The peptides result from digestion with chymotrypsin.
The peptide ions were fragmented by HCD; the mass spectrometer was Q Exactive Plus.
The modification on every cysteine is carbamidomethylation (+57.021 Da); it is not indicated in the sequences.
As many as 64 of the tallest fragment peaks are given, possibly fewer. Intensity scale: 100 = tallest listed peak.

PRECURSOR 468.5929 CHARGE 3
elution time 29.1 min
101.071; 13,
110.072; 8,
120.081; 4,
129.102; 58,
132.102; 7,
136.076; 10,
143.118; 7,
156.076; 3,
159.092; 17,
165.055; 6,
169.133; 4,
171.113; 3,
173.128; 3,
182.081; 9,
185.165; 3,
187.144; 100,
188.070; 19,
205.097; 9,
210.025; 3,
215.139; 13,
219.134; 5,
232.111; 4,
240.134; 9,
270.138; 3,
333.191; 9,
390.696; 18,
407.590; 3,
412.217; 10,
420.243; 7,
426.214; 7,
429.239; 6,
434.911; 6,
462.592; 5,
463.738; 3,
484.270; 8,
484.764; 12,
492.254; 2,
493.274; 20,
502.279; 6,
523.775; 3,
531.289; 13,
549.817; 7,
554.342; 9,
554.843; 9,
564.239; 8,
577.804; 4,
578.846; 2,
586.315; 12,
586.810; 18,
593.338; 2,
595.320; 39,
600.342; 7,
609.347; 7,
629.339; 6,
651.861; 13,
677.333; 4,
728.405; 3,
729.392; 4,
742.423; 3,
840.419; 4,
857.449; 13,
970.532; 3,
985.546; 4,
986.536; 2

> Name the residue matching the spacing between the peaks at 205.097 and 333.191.
gap=128.094; residue=lysine (K); residue mass=128.095

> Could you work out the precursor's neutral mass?
By the relation M = (m/z − 1.00728) × 3, M is 1402.757 Da.

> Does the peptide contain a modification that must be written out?
No modifications to list.

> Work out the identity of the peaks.
101.071 -> imm Q, 159.092 -> imm W, 187.144 -> a2, 205.097 -> y1, 215.139 -> b2, 333.191 -> y2, 434.911 -> y10+++, 462.592 -> prec-H2O+++, 531.289 -> y8++, 586.315 -> y9-H2O++, 586.810 -> y9-NH3++, 595.320 -> y9++, 600.342 -> b5, 651.861 -> y10++

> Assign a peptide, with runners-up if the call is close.
TLQTRKDVEKW
Posterior probability: 0.99